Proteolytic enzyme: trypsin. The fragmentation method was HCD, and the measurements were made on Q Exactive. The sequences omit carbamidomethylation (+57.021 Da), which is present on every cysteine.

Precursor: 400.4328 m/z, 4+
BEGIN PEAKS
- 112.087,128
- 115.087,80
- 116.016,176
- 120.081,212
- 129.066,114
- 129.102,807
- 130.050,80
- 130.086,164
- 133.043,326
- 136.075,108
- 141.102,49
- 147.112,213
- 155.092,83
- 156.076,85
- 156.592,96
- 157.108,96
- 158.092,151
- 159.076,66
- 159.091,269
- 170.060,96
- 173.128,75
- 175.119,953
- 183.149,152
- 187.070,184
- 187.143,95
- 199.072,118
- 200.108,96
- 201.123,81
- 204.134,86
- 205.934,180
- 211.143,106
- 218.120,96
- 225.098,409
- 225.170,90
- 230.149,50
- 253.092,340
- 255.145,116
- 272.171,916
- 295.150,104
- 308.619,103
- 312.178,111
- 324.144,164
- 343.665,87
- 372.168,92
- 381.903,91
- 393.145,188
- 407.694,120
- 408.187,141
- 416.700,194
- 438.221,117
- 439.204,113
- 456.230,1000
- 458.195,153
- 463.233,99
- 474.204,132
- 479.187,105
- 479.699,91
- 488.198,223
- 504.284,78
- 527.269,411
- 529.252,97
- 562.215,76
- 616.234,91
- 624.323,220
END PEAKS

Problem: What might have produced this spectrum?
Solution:
1) HSFKGEECPAGSHR (99%)

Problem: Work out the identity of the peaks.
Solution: imm R-NH3 (112.087), imm F (120.081), imm C(cam) (133.043), y2^2 (156.592), y1-H2O (157.108), y1-NH3 (158.092), y1 (175.119), y3^2 (200.108), b2 (225.098), y2-NH3 (295.150), y2 (312.178), b6^2 (343.665), b3 (372.168), b7^2 (408.187), y4-H2O (438.221), y4-NH3 (439.204), y4 (456.230), b8^2 (488.198), y5 (527.269), y6 (624.323)

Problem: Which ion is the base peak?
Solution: The m/z 456.230 peak is y4, meaning the last 4 residues (GSHR), charge 1+.

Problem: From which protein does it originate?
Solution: Tumor necrosis factor receptor superfamily member 10C (TNFRSF10C, O14798), residues 46 to 59.